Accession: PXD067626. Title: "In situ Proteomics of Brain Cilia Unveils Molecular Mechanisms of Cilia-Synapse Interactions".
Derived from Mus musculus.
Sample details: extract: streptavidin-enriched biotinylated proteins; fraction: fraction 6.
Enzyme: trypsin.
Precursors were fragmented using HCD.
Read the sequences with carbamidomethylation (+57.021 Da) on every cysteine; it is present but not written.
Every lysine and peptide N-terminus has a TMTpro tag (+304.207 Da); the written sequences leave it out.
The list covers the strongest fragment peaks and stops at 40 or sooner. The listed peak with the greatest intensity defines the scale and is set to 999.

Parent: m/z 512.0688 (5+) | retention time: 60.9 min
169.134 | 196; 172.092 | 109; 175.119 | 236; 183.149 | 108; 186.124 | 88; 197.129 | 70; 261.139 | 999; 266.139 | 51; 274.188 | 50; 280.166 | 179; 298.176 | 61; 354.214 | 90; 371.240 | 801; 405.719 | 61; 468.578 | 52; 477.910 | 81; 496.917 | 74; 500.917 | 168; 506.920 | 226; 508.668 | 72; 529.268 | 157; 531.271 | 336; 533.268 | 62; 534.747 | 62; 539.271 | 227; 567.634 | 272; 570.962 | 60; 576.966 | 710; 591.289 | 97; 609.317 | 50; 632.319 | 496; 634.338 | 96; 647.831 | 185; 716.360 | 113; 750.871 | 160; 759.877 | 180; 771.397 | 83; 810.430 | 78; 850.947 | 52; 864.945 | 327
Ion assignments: 175.119 -> y1; 274.188 -> y2; 371.240 -> y3; 186.124 -> y3^2; 531.271 -> y4; 266.139 -> y4^2; 632.319 -> y5; 634.338 -> b3; 771.397 -> b4; 534.747 -> b6^2; 591.289 -> b7^2; 647.831 -> b8^2; 716.360 -> b9^2; 477.910 -> b9^3; 759.877 -> b10^2; 506.920 -> b10^3; 539.271 -> b11^3; 864.945 -> b12^2; 576.966 -> b12^3; 609.317 -> b13^3; 354.214 -> y3-NH3; 810.430 -> y7-H2O; 405.719 -> y7-H2O^2; 750.871 -> b10-H2O^2; 508.668 -> p-NH3^5; 169.134 -> int(PV-CO); 197.129 -> int(PV); 280.166 -> int(SPI-H2O); 298.176 -> int(SPI)
Leading candidate: EAEHHCLLHSPIPVTCPVR, 99%
Mods: only the fixed ones
Calculated monoisotopic mass: 2555.3062 Da
From protein: Palmitoyl-protein thioesterase ABHD10, mitochondrial (Abhd10, Q6PE15)
Measured neutral mass: 2555.308 Da
Stretches of unproven order: E1-E3, H5-C6